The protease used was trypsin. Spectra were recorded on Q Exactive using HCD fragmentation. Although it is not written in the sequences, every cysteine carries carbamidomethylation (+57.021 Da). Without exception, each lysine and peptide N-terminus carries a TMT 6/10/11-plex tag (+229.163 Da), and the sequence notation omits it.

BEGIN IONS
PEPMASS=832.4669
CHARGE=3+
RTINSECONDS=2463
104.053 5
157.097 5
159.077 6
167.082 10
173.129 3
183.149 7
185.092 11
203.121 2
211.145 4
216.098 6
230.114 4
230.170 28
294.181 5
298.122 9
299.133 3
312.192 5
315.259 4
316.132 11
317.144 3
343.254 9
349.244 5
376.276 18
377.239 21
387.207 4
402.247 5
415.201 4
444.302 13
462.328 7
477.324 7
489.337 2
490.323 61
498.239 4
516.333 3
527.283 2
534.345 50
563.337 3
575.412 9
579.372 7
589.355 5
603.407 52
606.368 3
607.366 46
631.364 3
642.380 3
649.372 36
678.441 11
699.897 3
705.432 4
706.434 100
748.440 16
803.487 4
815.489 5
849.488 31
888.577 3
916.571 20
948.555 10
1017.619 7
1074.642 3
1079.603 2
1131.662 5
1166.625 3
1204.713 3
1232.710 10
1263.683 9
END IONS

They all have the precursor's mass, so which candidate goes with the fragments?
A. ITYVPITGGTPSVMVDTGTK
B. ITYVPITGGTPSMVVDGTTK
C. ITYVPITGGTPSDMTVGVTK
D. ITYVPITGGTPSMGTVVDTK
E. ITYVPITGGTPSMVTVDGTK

ITYVPITGGTPSMVTVDGTK, option E. Matching b and y ions: 17 for A, 17 for B, 15 for C, 16 for D and 20 for E.

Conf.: firm
What each peak is: y1 376.276 | y2 477.324 | y3 534.345 | y4 649.372 | y5 748.440 | y6 849.488 | y7 948.555 | y8 1079.603 | y9 1166.625 | y10 1263.683 | b1 343.254 | b2 444.302 | b3 607.366 | b4 706.434 | b5 803.487 | b6 916.571 | b7 1017.619 | b8 1074.642 | b9 1131.662 | b10 1232.710 | y3-18 516.333 | y4-18 631.364 | b3-18 589.355 | a1 315.259 | a3 579.372 | a4 678.441 | a6 888.577 | a10 1204.713 | internal PS-28 157.097 | internal TG 159.077 | internal PS-18 167.082 | internal PI-28 183.149 | internal PS 185.092 | internal PI 211.145 | internal TGG 216.098 | internal PIT-18 294.181 | internal PSM-18 298.122 | internal PIT 312.192 | internal PSM 316.132 | internal TGGT 317.144 | internal PSMV 415.201 | internal PITGGT 527.283 | Imm-M 104.053 | whole tag 230.170